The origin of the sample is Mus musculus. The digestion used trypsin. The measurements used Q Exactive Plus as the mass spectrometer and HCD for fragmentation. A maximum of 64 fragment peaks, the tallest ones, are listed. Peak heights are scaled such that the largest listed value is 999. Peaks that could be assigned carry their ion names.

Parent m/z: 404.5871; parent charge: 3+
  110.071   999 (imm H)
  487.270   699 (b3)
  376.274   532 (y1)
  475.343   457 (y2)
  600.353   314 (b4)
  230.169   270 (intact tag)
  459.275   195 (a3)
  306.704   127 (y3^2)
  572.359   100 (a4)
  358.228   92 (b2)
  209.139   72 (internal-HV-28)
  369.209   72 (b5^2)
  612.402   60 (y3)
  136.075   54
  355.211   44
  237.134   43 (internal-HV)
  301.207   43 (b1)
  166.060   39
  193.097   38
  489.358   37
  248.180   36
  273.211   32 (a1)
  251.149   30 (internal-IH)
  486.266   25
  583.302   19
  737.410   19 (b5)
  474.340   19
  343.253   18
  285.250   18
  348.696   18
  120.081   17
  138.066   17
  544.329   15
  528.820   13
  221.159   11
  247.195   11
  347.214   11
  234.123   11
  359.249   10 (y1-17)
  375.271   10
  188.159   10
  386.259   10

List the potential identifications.
[TMT6plex]-AGEIHVK[TMT6plex]
How sure: confident
Runners-up: none found

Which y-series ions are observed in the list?
y1, y2 and y3.

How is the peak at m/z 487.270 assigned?
You are looking at b3 at m/z 487.270, which corresponds to the first 3 residues (AGE), charge 1+.

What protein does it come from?
Zinc finger CCCH domain-containing protein 11A (Zc3h11a, Q6NZF1), residues 329 to 335.